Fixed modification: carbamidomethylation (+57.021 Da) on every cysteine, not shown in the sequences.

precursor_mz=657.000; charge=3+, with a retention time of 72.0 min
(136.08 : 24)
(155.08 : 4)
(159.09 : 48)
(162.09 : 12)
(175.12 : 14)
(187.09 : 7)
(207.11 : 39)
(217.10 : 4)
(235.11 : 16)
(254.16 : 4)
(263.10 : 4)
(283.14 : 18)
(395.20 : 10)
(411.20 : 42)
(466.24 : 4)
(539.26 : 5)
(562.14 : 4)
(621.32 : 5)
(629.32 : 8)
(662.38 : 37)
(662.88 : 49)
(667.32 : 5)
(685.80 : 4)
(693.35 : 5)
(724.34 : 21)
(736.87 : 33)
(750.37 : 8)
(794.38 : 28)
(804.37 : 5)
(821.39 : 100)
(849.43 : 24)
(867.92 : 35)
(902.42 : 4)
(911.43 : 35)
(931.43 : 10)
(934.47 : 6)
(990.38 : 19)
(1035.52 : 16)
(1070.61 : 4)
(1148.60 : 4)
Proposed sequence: KTYDIEVWLPGQNSYR
Estimated confidence: firm
Calculated monoisotopic mass: 1967.9741 Da; Share of listed intensity explained: 46%; Protein: Serine--tRNA ligase (serS, Q1DAZ4); Organism: Myxococcus xanthus
Marked peaks:
- y1, 175.12
- y4, 539.26
- y5, 667.32
- y6, 724.34
- y7, 821.39
- y7 2+, 411.20
- y8, 934.47
- b5, 621.32
- b6, 750.37
- b7, 849.43
- b8, 1035.52
- b9, 1148.60
- y7-NH3, 804.37
- int PG, 155.08
- imm Y, 136.08
- imm W, 159.09

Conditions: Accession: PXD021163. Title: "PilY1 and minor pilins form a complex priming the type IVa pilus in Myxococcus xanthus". The sample comes from Myxococcus xanthus DK 1622. Experimental condition: strain: DK1622 derivative. Proteins were digested with trypsin. The instrument was Q Exactive.